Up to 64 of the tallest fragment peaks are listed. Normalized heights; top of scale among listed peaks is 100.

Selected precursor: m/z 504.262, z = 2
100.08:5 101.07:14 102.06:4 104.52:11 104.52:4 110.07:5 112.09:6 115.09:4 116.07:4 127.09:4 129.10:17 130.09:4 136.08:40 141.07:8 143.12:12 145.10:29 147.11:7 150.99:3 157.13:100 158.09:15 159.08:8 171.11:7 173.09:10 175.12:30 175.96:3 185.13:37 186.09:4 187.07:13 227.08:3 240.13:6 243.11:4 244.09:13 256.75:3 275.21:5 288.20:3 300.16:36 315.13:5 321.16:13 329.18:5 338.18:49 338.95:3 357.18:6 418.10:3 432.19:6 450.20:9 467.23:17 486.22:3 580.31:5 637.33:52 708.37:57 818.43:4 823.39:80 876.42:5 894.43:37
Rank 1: LADAGIEYR 99%
Modified residues: none
Protein: Histidine--tRNA ligase (hisS, Q7WHN1)
Protein positions: 247-255
Species: Bordetella bronchiseptica
Neutral mass: 1006.509 Da
Stretches of unproven order: none
Peak labels:
mz,ion
157.13,a2
823.39,y7
708.37,y6
637.33,y5
338.18,y2
136.08,imm Y
894.43,y8
185.13,b2
300.16,b3
175.12,y1
467.23,y3
158.09,y1-NH3
321.16,y2-NH3
244.09,internal-DAG
187.07,internal-AD
143.12,internal-GI-CO
450.20,y3-NH3
159.08,internal-AD-CO
171.11,internal-GI
112.09,imm R-NH3
357.18,internal-DAGI
580.31,y4
315.13,internal-ADAG
876.42,y8-H2O
102.06,imm E

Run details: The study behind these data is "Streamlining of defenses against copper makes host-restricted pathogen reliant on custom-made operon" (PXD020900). The specimen is from Bordetella bronchiseptica. Sample conditions: material: cells; medium: Stainer-Scholte medium. The enzyme used for digestion was trypsin. Run on Q Exactive.